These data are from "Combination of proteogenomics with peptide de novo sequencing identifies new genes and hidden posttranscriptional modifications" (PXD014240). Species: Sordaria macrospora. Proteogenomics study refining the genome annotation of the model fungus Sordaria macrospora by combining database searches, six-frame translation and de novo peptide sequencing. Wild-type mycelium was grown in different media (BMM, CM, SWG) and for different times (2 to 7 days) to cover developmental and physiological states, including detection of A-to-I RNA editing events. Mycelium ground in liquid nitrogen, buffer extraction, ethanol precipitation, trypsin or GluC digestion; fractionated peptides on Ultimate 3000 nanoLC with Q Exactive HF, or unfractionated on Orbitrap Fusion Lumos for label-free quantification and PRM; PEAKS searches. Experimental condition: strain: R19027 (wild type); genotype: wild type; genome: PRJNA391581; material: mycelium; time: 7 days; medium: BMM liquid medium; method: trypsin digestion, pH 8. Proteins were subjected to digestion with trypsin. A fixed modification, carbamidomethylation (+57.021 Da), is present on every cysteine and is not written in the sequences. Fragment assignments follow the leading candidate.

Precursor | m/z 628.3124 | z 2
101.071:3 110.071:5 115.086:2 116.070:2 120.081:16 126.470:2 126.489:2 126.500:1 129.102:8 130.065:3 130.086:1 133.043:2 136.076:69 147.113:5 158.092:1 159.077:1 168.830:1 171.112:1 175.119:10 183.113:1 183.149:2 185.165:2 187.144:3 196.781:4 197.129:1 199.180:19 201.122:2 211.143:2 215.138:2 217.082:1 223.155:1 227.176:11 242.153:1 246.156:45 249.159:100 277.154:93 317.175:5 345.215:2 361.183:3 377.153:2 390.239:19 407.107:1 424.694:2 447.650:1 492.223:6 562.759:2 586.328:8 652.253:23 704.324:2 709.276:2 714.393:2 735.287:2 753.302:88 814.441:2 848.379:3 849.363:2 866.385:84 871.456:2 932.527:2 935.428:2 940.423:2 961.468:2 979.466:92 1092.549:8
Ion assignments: 175.119 (y1 +R) | 246.156 (y2 +A) | 361.183 (y3 +D) | 492.223 (y4 +M) | 652.253 (y5 +C) | 753.302 (y6 +T) | 377.153 (y6 2+) | 866.385 (y7 +L) | 979.466 (y8 +L) | 1092.549 (y9 +L) | 277.154 (b2 +YL) | 390.239 (b3 +L) | 158.092 (y1-NH3) | 735.287 (y6-H2O) | 848.379 (y7-H2O) | 849.363 (y7-NH3) | 424.694 (y7-H2O 2+) | 249.159 (a2) | 187.144 (internal-LT-CO) | 197.129 (internal-LT-H2O) | 199.180 (internal-LL-CO) | 215.138 (internal-LT) | 227.176 (internal-LL) | 407.107 (internal-CMD) | 133.043 (imm(C(cam))) | 136.076 (imm(Y))
Proposed peptide: YLLLTCMDAR - 0.99
Mods: only the fixed ones
Molecular formula: C54H90N14O16S2
Mass error: +0.1 ppm
Share of listed intensity explained: 87%
Backbone bonds with an ion: 9 of 9
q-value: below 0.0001